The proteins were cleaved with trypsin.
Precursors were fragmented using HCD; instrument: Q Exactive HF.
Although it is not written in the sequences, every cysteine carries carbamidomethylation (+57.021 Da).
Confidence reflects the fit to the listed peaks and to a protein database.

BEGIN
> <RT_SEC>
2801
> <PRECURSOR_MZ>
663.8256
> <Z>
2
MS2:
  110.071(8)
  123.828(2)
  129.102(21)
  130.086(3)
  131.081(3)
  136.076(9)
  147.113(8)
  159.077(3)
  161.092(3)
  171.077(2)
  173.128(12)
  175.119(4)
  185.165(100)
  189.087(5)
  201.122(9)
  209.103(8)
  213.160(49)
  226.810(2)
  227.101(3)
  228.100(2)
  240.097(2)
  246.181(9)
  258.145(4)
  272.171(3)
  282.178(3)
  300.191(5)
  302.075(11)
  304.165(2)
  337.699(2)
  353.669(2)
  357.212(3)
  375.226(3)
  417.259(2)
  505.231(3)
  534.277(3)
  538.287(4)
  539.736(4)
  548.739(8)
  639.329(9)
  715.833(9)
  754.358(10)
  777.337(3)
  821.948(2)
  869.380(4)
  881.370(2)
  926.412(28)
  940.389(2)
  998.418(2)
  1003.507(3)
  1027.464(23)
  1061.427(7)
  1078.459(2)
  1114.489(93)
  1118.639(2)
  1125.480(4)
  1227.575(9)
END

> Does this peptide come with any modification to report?
No, nothing to report.

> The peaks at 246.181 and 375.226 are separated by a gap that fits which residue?
The match is glutamate (E): gap 129.045, residue mass 129.043.

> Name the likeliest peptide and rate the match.
#1 VLSTGDDTYEVK | 0.99

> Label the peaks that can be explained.
129.102 = y1-18; 130.086 = y1-17; 131.081 = internal-TG-28; 136.076 = imm(Y); 147.113 = y1; 159.077 = internal-TG; 161.092 = internal-ST-28; 171.077 = internal-ST-18; 173.128 = internal-LS-28; 185.165 = a2; 189.087 = internal-ST; 201.122 = internal-LS; 213.160 = b2; 246.181 = y2; 282.178 = b3-18; 300.191 = b3; 357.212 = y3-18; 375.226 = y3; 505.231 = y9-18^2; 538.287 = y4; 548.739 = y10-18^2; 639.329 = y5; 754.358 = y6; 869.380 = y7; 926.412 = y8; 1027.464 = y9; 1114.489 = y10; 1227.575 = y11

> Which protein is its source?
F-box protein At3g12350 (At3g12350, Q84WW1), residues 120 to 131 (not unique: other genes encoding it, 3).

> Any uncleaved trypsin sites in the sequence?
Missed sites: 0.

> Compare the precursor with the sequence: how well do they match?
Calculated m/z 663.8248 implies an error of +1.2 ppm.

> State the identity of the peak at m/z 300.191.
The m/z 300.191 peak is b3, meaning the first 3 residues (VLS), charge 1+.